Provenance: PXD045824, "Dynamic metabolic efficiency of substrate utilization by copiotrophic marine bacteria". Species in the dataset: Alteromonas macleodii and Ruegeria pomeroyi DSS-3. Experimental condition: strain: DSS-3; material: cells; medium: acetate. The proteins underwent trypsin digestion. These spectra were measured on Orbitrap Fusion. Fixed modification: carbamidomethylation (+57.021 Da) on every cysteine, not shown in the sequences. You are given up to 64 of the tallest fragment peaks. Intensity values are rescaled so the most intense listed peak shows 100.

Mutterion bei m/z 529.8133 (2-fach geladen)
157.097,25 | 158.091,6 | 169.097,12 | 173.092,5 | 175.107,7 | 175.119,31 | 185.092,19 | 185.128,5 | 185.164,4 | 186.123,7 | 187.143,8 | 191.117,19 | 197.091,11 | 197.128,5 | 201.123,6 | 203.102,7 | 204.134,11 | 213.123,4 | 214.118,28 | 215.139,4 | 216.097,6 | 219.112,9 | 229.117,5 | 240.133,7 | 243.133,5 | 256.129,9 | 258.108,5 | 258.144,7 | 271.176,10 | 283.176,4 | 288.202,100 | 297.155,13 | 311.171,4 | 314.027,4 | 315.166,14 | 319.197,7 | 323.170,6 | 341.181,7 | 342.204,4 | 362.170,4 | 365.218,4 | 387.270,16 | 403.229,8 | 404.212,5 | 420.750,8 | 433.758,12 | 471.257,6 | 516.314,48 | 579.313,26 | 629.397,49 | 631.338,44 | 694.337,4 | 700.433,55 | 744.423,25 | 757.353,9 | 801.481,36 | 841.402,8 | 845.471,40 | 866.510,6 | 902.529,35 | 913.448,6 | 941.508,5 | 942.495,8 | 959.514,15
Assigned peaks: y1 at 175.119, y2 at 288.202, y3 at 387.270, y4 at 516.314, y5 at 629.397, y6 at 700.433, y7 at 801.481, y8 at 902.529, b2 at 157.097, b3 at 258.144, y1-17 at 158.091, y2-17 at 271.176, y6-17(2+) at 342.204, b3-18 at 240.133, b4-18 at 341.181, internal-TA at 173.092, internal-TT-28 at 175.107, internal-TT-18 at 185.092, internal-AL at 185.128, internal-VT at 201.123, internal-TT at 203.102, internal-LE-28 at 215.139, internal-EV at 229.117, internal-LE at 243.133
Top hit: GVTTALEVIR (99%)
PTMs: none
Monoisotopic mass: 1057.6132 Da
Intensity explained: 54%
Cleavages seen: 8 of 9
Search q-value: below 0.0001
Protein's organism: Ruegeria pomeroyi
Neutral mass: 1057.612 Da
Residues the ladder does not order: G1-V2
Probable co-eluting peptide: VNTLDLDLR (2+), giving b2 at 214.118, b3 at 315.166, y3 at 403.229, y5 at 631.338, y6 at 744.423, y7 at 845.471, y8 at 959.514